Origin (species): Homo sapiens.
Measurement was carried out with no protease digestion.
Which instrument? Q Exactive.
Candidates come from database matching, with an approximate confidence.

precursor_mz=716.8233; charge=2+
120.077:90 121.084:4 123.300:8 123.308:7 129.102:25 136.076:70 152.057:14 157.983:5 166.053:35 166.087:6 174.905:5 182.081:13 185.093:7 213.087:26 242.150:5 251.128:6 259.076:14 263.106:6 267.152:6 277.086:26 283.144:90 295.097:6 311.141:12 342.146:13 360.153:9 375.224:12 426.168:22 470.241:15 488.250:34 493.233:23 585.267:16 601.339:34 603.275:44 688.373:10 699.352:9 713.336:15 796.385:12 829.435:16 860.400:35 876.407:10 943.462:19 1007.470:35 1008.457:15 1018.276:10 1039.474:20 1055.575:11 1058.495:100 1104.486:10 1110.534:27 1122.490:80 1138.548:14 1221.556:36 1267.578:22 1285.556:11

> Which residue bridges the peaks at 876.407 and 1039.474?
The gap equals 163.067 and corresponds to tyrosine (Y), which has a residue mass of 163.063.

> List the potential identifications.
- FYDFFRYVEM[+15.9949], probability 0.99

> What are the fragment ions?
166.05 y(1) | 295.10 y(2) | 713.34 y(5) | 860.40 y(6) | 1007.47 y(7) | 1122.49 y(8) | 1285.56 y(9) | 311.14 b(2) | 426.17 b(3) | 876.41 b(6) | 1039.47 b(7) | 1138.55 b(8) | 1267.58 b(9) | 277.09 y(2)-H2O | 493.23 y(4)-CH4SO | 1058.50 y(8)-CH4SO | 1104.49 y(8)-H2O | 1221.56 y(9)-CH4SO | 283.14 a(2) | 263.11 internal-DF | 136.08 immonium Y

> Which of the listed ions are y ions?
y1, y2, y5, y6, y7, y8 and y9.

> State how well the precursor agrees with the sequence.
m/z calculated: 716.8157. Resulting error: +10.5 ppm.

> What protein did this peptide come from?
Calcium-binding protein 39 (CAB39, Q9Y376), residues 166 to 175.